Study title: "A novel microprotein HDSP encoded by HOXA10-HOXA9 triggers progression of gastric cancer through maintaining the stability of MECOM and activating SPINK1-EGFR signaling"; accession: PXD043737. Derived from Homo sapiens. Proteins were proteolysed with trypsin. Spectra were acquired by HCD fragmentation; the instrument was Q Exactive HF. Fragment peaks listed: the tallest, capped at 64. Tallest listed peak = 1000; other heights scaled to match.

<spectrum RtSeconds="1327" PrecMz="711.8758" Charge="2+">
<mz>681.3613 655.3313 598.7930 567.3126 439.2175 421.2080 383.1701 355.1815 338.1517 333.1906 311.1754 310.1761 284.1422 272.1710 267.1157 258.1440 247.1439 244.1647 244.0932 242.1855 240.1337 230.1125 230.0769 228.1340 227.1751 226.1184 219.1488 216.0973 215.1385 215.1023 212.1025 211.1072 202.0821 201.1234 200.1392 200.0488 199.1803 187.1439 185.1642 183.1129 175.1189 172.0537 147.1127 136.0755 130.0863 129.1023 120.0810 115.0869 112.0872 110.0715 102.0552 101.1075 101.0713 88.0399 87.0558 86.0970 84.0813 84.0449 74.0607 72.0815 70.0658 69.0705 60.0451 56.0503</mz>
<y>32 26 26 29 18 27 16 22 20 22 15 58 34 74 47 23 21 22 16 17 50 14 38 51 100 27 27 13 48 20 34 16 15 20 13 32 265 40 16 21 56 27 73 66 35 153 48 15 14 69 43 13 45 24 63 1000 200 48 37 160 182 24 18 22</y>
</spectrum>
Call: ILNDDTALKEYK
Probability correct: 0.99
Monoisotopic mass: 1421.7402 Da
Share of listed intensity explained: 65%
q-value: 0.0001
Source protein: UV excision repair protein RAD23 homolog B (RAD23B, P54727)
Residues: 52-63
Stretches of unproven order: N3-L8
Explained peaks: Imm-T = 74.0607, Imm-E-H2O = 84.0449, Imm-K-NH3 = 84.0813, Imm-L/I = 86.0970, Imm-N = 87.0558, Imm-D = 88.0399, Imm-K = 101.1075, Imm-E = 102.0552, y1-H2O = 129.1023, y1-NH3 = 130.0863, Imm-Y = 136.0755, y1 = 147.1127, a2 = 199.1803, internal LN-CO = 200.1392, internal ND-CO = 202.0821, b2 = 227.1751, internal LN = 228.1340, internal ND = 230.0769, internal KE-H2O = 240.1337, internal LK = 242.1855, internal KE = 258.1440, y2 = 310.1761, y3-H2O = 421.2080, y3 = 439.2175, y4 = 567.3126, y10++ = 598.7930, y11++ = 655.3313